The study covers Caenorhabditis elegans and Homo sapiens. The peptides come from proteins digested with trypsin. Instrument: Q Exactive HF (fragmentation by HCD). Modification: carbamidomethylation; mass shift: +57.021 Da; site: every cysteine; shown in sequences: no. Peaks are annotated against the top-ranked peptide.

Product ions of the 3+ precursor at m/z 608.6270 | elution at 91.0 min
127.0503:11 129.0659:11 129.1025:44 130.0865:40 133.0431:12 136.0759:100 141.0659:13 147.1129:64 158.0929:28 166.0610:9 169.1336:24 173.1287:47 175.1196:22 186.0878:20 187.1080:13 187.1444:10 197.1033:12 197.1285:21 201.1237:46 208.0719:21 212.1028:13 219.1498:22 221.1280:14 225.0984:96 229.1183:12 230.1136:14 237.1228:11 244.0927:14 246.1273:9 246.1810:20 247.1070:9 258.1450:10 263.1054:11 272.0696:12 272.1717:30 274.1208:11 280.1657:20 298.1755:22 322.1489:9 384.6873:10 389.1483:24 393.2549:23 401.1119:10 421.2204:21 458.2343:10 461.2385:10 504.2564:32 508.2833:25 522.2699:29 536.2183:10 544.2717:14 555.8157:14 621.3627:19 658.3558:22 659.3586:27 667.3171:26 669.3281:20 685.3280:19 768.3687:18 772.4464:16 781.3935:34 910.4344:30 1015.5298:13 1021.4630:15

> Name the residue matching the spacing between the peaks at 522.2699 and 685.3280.
The interval measures 163.0581 and matches tyrosine (Y), residue mass 163.0633.

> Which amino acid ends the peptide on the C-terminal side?
Lysine, written K.

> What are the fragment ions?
[(147.11, "y1 +K"), (246.18, "y2 +V"), (393.25, "y3 +F"), (197.13, "y3^2+"), (508.28, "y4 +D"), (621.36, "y5 +L"), (781.39, "y6 +C"), (910.43, "y7 +E"), (225.10, "b2 +SH"), (322.15, "b3 +P"), (421.22, "b4 +V"), (522.27, "b5 +T"), (685.33, "b6 +Y"), (129.10, "y1-18"), (130.09, "y1-17"), (246.13, "y4-17^2+"), (1021.46, "y8-17"), (504.26, "b5-18"), (667.32, "b6-18"), (768.37, "b7-18"), (384.69, "b7-18^2+"), (197.10, "a2"), (173.13, "int. VT-28"), (201.12, "int. VT"), (212.10, "int. TQ-18"), (229.12, "int. LD"), (230.11, "int. TQ"), (274.12, "int. CL"), (280.17, "int. PVT-18"), (298.18, "int. PVT"), (389.15, "int. CLD"), (461.24, "int. PVTY"), (536.22, "int. CLDF"), (133.04, "Imm-C(cam)"), (136.08, "Imm-Y")]

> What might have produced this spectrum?
SHPVTYTQECLDFVK (0.99)

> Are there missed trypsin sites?
None.

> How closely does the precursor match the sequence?
Calculated m/z: 608.6259; error: +1.7 ppm.

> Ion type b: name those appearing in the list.
b2, b3, b4, b5 and b6.

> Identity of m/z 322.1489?
m/z 322.1489 corresponds to b3, i.e. the first 3 residues (SHP), charge 1+.